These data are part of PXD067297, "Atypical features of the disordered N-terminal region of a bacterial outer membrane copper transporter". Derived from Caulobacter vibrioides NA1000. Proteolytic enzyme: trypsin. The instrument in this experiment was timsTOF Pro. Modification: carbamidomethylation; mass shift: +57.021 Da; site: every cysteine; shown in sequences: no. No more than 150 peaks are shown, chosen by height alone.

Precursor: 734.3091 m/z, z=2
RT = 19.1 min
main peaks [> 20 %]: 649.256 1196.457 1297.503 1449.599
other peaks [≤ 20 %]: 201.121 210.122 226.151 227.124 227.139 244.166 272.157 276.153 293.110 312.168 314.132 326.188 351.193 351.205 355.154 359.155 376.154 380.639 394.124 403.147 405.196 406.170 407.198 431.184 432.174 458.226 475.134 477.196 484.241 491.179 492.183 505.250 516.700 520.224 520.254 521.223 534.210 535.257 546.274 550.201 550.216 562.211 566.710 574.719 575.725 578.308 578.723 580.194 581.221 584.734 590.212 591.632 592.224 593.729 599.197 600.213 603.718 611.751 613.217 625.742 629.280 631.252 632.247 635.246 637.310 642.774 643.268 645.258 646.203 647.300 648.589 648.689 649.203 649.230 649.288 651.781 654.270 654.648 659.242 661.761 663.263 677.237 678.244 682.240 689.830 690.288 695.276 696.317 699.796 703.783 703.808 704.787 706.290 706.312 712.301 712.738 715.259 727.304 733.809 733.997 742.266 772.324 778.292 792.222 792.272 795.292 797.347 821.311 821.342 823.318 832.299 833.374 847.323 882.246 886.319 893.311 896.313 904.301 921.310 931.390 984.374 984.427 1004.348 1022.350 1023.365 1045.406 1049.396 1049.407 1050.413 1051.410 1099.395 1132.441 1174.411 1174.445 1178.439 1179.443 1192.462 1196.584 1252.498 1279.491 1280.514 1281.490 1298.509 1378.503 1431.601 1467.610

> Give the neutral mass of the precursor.
The m/z less the proton mass (1.00728), all multiplied by 2, is 1466.604 Da.

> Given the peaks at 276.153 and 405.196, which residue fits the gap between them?
With a residue mass of 129.043, glutamate (E) matches the gap of 129.043.

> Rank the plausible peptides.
{"AVTPDYDADDEKE": 0.99}

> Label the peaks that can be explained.
y_2 at 276.153 | y_3 at 405.196 | y_4 at 520.224 | y_5 at 635.246 | y_6 at 706.290 | y_7 at 821.311 | y_8 at 984.374 | y_9 at 1099.395 | y_9++ at 550.201 | y_10 at 1196.457 | y_11 at 1297.503 | y_11++ at 649.256 | b_3 at 272.157 | b_5 at 484.241 | b_6 at 647.300 | b_8 at 833.374 | b_11 at 1192.462 | y_10-H2O at 1178.439 | y_10-NH3++ at 590.212 | y_11-H2O at 1279.491 | y_12-NH3++ at 690.288 | b_4-H2O at 351.205 | b_6-H2O at 629.280 | b_10-H2O at 1045.406 | b_11-H2O at 1174.445 | b_12-H2O++ at 651.781 | a_3 at 244.166 | precursor at 1467.610 | internal VT at 201.121 | internal TPD at 314.132 | internal DYD at 394.124 | internal TPDY at 477.196 | internal PDYDA at 562.211 | internal PDYDAD at 677.237 | y_4 isotope at 521.223 | internal PDYDAD isotope at 678.244 | y_10-H2O isotope at 1179.443 | y_11 isotope at 1298.509

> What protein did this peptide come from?
TIGR02300 family protein (CCNA_03705, A0A0H3CDT2), residues 51 to 63.

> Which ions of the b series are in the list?
b3, b5, b6, b8 and b11.

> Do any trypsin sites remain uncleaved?
Cleavage did not occur after K12; the total is 1.

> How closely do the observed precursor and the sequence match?
The m/z should be 734.3097 in theory, so the error is -0.9 ppm.